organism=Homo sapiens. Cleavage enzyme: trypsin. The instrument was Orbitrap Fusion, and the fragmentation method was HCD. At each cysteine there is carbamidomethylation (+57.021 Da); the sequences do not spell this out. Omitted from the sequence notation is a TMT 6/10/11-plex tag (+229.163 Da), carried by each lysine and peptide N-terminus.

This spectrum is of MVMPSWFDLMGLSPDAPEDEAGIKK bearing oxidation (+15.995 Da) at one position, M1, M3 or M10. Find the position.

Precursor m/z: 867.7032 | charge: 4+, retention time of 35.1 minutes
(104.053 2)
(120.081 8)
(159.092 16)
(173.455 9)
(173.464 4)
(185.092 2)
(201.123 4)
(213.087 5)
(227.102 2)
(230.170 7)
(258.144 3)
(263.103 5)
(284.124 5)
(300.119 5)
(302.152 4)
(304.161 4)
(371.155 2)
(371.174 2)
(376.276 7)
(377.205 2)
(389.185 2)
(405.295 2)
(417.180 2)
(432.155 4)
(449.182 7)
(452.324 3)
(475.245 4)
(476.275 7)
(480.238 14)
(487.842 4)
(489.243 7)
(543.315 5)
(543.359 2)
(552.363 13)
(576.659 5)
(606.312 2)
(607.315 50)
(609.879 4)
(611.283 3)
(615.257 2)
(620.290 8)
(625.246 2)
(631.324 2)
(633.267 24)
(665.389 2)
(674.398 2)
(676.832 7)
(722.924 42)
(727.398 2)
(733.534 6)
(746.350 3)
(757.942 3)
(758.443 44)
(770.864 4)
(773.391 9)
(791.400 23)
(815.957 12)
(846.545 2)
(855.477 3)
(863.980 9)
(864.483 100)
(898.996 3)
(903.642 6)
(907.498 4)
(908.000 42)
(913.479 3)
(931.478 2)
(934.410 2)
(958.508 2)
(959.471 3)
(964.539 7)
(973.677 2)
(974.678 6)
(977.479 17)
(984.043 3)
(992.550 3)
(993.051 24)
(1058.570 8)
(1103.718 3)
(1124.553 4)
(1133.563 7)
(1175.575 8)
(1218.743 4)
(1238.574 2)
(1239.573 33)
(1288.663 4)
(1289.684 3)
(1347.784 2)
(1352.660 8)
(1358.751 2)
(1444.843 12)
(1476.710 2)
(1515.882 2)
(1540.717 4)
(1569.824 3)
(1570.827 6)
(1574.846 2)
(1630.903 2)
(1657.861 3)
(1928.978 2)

The modified site is M1, giving M[Oxidation]VMPSWFDLMGLSPDAPEDEAGIKK. The ions b1 at 377.205 and b2 at 476.275 fit M1 and not M3. What is seen for b3 at 607.315, b5 at 791.400 and b8 at 1239.573 fits M1 and does not fit M10.

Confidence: near certain
Peak assignments: 104.053 is imm(M), 120.081 is imm(F), 159.092 is imm(W), 185.092 is int(PS), 201.123 is int(LS), 213.087 is int(PD), 227.102 is int(PE), 230.170 is tag ion, 258.144 is int(GLS), 263.103 is int(FD), 284.124 is int(PDA), 300.119 is int(SPD), 302.152 is int(LMG), 371.155 is int(SPDA), 371.174 is int(PSW), 376.276 is y1, 377.205 is b1, 389.185 is int(MGLS), 417.180 is int(DLMG), 449.182 is int(WFD), 452.324 is y4 2+, 476.275 is b2, 487.842 is y5 2+, 543.315 is b3-CH4SO, 543.359 is y6-H2O 2+, 552.363 is y6 2+, 576.659 is y12 3+, 607.315 is b3, 609.879 is y7 2+, 625.246 is int(PDAPED), 633.267 is int(PSWFD), 665.389 is y8-H2O 2+, 674.398 is y8 2+, 722.924 is y9 2+, 727.398 is b5-CH4SO, 733.534 is y2, 746.350 is int(PSWFDL), 758.443 is y10 2+, 773.391 is b5-H2O, 791.400 is b5, 815.957 is y11 2+, 855.477 is y12-H2O 2+, 864.483 is y12 2+, 898.996 is y13-H2O 2+, 903.642 is y4, 908.000 is y13 2+, 913.479 is b6-CH4SO, 959.471 is b6-H2O, 964.539 is y14 2+, 974.678 is y5, 977.479 is b6, 984.043 is y15-H2O 2+, 993.051 is y15 2+, 1058.570 is y16 2+, 1103.718 is y6, 1124.553 is b7, 1175.575 is b8-CH4SO, 1218.743 is y7, 1239.573 is b8, 1288.663 is b9-CH4SO, 1347.784 is y8, 1352.660 is b9, 1444.843 is y9, 1515.882 is y10, 1540.717 is b11, 1630.903 is y11